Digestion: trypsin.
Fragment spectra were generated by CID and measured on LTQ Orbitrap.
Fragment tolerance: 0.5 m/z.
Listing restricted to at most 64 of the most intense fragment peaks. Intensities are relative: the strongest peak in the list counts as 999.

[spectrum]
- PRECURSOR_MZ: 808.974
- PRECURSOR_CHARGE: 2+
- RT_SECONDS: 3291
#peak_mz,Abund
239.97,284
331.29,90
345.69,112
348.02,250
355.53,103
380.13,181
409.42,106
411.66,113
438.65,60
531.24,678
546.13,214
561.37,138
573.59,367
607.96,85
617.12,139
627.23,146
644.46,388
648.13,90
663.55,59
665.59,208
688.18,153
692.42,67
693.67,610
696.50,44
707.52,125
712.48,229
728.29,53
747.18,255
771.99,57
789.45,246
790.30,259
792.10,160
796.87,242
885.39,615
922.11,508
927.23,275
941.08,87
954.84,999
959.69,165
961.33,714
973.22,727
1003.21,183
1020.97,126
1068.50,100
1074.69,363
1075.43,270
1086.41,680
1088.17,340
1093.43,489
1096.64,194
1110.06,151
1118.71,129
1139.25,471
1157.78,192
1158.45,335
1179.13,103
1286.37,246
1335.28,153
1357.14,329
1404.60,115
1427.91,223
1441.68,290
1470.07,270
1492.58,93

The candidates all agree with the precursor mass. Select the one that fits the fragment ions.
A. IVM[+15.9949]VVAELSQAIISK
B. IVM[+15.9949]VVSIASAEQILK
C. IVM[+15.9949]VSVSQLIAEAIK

The answer is C, IVM[+15.9949]VSVSQLIAEAIK. Number of matched b and y ions: 5 for A, 2 for B and 11 for C.

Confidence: near certain, 99%
Fragment annotation: y3 331.29, y5 531.24, b5 546.13, a6 617.12, b6-18 or y6-17 627.23, y6 644.46, y8 885.39, b9 973.22, b10-18 1068.50, b10 1086.41, y11 1158.45, b12 1286.37, y13 1404.60